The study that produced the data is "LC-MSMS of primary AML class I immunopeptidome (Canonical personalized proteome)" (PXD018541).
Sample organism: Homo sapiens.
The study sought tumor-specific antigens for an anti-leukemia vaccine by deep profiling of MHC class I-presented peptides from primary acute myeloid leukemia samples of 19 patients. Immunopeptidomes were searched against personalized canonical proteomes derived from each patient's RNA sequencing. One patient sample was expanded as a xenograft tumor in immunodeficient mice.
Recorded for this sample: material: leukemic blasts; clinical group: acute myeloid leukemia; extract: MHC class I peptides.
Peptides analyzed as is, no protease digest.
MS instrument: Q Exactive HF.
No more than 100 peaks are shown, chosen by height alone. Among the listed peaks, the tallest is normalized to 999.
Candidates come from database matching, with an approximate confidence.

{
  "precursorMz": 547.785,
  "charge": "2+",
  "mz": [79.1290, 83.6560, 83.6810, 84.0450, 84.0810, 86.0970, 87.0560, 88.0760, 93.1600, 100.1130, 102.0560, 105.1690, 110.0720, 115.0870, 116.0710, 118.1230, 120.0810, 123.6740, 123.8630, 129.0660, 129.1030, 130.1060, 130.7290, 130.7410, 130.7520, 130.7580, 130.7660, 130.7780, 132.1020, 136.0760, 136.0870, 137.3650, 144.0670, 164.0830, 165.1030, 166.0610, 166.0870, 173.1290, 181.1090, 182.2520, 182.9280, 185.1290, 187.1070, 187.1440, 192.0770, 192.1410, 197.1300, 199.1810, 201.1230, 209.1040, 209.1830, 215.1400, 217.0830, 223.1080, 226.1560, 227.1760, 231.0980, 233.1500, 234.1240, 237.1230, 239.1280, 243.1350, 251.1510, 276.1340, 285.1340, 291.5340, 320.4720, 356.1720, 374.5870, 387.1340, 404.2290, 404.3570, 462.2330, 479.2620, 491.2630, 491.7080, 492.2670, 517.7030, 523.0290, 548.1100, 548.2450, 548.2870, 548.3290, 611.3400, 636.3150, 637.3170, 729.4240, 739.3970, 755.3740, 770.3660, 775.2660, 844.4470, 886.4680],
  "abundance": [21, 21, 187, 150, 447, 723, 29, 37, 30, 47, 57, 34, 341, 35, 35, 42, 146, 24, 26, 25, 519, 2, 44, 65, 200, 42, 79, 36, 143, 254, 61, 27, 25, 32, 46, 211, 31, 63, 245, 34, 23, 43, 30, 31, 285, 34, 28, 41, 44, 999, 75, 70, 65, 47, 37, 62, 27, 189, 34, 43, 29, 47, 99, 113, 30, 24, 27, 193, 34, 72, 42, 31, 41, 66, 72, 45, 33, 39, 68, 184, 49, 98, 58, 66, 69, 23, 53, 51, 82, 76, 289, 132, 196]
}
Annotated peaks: 132.1020 (y1), 233.1500 (y2), 611.3400 (y5), 739.3970 (y6), 886.4680 (y7), 209.1040 (b2), 356.1720 (b3), 215.1400 (y2-H2O), 181.1090 (a2), 276.1340 (FQ internal), 285.1340 (HF internal), 404.2290 (FQK internal), 491.2630 (FQKS internal), 84.0450 (Imm-Q-NH3), 84.0810 (Imm-K-NH3), 86.0970 (Imm-L/I), 110.0720 (Imm-H), 120.0810 (Imm-F), 136.0760 (Imm-Y), 492.2670 (FQKS internal M+1)
Match: AHFQKSYTL (99%)
Cleavages seen: 5 of 8; From protein: Intraflagellar transport protein 27 homolog (IFT27, Q9BW83); Position in protein: 30-38; Protein's organism: Homo sapiens; Measured neutral mass: 1093.555 Da